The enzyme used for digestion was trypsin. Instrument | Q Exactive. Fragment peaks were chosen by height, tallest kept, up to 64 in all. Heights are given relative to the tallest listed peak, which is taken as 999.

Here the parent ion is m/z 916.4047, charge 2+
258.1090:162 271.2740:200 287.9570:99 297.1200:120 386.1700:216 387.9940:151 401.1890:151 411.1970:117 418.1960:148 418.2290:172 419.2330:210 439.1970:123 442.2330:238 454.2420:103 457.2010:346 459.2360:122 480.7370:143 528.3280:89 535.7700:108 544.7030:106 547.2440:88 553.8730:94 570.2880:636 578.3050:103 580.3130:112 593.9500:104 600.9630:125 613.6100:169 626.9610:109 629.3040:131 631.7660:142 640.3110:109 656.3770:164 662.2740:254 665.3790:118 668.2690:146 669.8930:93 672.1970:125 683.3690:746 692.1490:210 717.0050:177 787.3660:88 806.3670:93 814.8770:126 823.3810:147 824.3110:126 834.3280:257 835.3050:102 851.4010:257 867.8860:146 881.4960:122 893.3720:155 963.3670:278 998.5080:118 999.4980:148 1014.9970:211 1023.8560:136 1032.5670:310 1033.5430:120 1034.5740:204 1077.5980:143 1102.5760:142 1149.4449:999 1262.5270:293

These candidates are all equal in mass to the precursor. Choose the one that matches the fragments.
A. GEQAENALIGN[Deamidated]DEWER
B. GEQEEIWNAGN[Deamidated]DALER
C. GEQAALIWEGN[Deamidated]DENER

Answer: C (GEQAALIWEGN[Deamidated]DENER). Looking at matched b and y ions, we get 2 for A, 1 for B and 13 for C.

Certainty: 98%
Marked peaks: EQ internal at 258.1090 | b3-H2O+ at 297.1200 | b4+ at 386.1700 | b5-H2O+ at 439.1970 | b5+ at 457.2010 | y4+ at 547.2440 | b6+ at 570.2880 | y10++ at 631.7660 | y5+ at 662.2740 | b7+ at 683.3690 | y14-NH3++ at 814.8770 | y14++ at 823.3810 | y7+ at 834.3280 | y8+ at 963.3670 | b9+ at 998.5080 | y9+ at 1149.4449 | y10+ at 1262.5270